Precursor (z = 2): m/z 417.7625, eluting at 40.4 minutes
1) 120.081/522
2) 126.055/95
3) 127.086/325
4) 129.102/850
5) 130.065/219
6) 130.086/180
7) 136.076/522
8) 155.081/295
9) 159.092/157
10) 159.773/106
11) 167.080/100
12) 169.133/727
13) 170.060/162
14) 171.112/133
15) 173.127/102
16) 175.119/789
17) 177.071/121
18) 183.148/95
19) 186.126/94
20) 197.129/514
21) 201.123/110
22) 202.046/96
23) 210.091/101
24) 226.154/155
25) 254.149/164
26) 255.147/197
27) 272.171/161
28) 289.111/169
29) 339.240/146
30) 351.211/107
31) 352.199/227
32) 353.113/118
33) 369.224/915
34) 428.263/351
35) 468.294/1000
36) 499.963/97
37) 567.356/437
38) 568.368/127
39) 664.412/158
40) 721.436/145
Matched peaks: 468.294 (y4), 369.224 (y3), 175.119 (y1), 567.356 (y5), 352.199 (y3-NH3), 255.147 (y2-NH3), 254.149 (GPV internal), 272.171 (y2), 664.412 (y6), 721.436 (y7), 171.112 (b2), 351.211 (y3-H2O)
Proposed peptides:
1) LGPVVPPR (99%)
Chemical formula: C39H67N11O9
Calculated monoisotopic mass: 833.5123 Da
Precursor error: -2.2 ppm
Explained intensity: 40%
Backbone bonds with an ion: 7 of 7
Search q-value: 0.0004
Measured neutral mass: 833.510 Da
Residues whose order the peaks leave open: none

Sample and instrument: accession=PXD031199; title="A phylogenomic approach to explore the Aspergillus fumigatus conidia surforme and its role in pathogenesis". The sample: material: conidial surface peptides (trypsin shaving); medium: potato dextrose agar. Proteolytic enzyme: trypsin. MS/MS acquired on Q Exactive HF.